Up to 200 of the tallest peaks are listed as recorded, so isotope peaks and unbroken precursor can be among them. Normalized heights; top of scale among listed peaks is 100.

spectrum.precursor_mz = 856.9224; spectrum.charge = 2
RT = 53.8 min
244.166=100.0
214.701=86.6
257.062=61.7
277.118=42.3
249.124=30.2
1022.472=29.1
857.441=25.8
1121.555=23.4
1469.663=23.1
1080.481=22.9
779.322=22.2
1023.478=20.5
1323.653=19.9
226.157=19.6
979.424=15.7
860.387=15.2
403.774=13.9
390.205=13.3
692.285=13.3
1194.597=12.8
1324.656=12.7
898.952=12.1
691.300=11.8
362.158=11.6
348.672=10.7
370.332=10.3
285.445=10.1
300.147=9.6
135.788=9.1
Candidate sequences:
- EFLTTVSDEGFKDPK 90%
Modifications: none
Calculated monoisotopic mass: 1711.8305 Da
Matched intensity: 44%
Bond coverage: 5 of 14
Measured neutral mass: 1711.830 Da
Residues the ladder does not order: E1-F2, V6-E9, G10-D13, P14-K15
Peaks accounted for: y(2)+ at 244.166, y(10)+ at 1121.555, y(12)+ at 1323.653, b(2)+ at 277.118, b(3)+ at 390.205, b(9)+ at 1022.472, y(2)-H2O+ at 226.157, a(2)+ at 249.124, b(9)+ 13C at 1023.478, y(12)+ 13C at 1324.656

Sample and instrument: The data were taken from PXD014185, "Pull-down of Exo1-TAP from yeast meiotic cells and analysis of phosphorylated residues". Sample origin: Saccharomyces cerevisiae. Sample conditions: strain: VBD2070; material: meiotic cells; genotype: ndt80 deletion, Exo1-TAP, inducible CDC5; treatment: CDC5 induction; time: 8 h 15 min in meiosis (1 h 15 min after CDC5 induction); medium: sporulation medium; extract: Exo1-TAP pull-down, excised gel band. Enzyme: trypsin. The measurements used Q Exactive HF-X as the mass spectrometer and HCD for fragmentation.